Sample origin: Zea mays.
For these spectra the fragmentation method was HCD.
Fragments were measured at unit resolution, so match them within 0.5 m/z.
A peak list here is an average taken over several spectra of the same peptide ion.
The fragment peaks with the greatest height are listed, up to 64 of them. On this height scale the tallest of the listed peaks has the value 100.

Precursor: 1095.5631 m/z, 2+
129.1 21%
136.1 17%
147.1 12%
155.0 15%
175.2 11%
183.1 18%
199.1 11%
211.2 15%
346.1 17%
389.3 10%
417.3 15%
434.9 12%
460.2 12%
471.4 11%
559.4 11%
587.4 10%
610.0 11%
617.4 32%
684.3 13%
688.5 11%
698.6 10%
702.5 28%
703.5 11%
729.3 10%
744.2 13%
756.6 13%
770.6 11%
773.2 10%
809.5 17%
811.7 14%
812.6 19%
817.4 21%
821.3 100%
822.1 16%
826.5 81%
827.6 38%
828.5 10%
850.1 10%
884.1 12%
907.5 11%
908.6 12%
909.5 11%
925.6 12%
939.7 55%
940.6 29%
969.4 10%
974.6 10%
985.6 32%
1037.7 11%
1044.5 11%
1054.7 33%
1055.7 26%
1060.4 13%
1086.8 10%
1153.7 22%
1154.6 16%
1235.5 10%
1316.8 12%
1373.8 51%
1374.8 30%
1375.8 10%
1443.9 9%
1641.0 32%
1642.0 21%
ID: ESFADPGLGYVDIPNAQIRK
Posterior probability: 99%
Modifications: none | Elemental formula: C98H152N26O31 | Cleavages seen: 9 of 19 | Residues whose order the peaks leave open: E1-D5, P6-G7, P14-R19
Assignments:
ion	m/z
y1-H2O	129.1
imm(Y)	136.1
y1	147.1
b2-H2O	199.1
b3-H2O	346.1
b4-H2O	417.3
y13++	744.2
y7-NH3	809.5
b8	817.4
y15++	821.3
y7	826.5
y7 isotope	827.6
y8	939.7
y8 isotope	940.6
y9-NH3 or b10	1037.7
y9	1054.7
y9 isotope	1055.7
parent-H2O++	1086.8
y10	1153.7
y10 isotope	1154.6
y11	1316.8
y12	1373.8
y12 isotope	1374.8
y15	1641.0
y15 isotope	1642.0